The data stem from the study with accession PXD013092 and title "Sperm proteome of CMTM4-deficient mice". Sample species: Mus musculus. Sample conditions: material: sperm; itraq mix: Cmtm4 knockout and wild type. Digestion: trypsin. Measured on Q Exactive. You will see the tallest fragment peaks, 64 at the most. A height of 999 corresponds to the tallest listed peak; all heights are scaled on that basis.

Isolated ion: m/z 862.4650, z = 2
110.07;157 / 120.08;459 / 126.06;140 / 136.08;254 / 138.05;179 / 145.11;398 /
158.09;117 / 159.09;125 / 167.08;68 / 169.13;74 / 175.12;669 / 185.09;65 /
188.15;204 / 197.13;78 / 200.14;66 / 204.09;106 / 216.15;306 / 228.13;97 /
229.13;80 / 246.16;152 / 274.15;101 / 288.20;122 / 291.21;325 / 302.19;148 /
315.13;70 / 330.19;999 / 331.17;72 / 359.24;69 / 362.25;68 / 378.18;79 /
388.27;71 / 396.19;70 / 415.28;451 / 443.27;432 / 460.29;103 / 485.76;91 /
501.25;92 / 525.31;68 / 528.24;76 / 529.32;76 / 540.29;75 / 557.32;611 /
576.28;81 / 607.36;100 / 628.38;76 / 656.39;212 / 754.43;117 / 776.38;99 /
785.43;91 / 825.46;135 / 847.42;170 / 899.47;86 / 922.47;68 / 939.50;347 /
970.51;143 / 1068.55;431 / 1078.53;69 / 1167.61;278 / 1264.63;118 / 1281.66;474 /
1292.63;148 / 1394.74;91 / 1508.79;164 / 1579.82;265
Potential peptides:
- [iTRAQ4plex]-ANINVENAFFTLAR [0.99]
Molecular formula: C75[13C]3H122N21[15N]O22
Theoretical neutral mass: 1722.9175 Da
Matched intensity: 72%
Protein's organism: Mus musculus
Peak labels: 330.19 = b2, 175.12 = y1, 557.32 = b4, 1281.66 = y11, 120.08 = imm. F, 415.28 = a3, 443.27 = b3, 1068.55 = y9, 145.11 = whole tag, 939.50 = y8, 216.15 = b1, 1167.61 = y10, 656.39 = b5, 188.15 = a1, 1508.79 = y13, 246.16 = y2, 302.19 = a2, 970.51 = b8, 825.46 = y7, 158.09 = y1-NH3, 754.43 = y6, 460.29 = y4, 607.36 = y5, 228.13 = internal NI, 1394.74 = y12, 785.43 = b6, 899.47 = b7, 229.13 = y2-NH3, 378.18 = internal FFT-H2O, 529.32 = a4, 540.29 = b4-NH3, 315.13 = internal ENA, 396.19 = internal FFT, 359.24 = y3, 922.47 = y8-NH3, 200.14 = internal NI-CO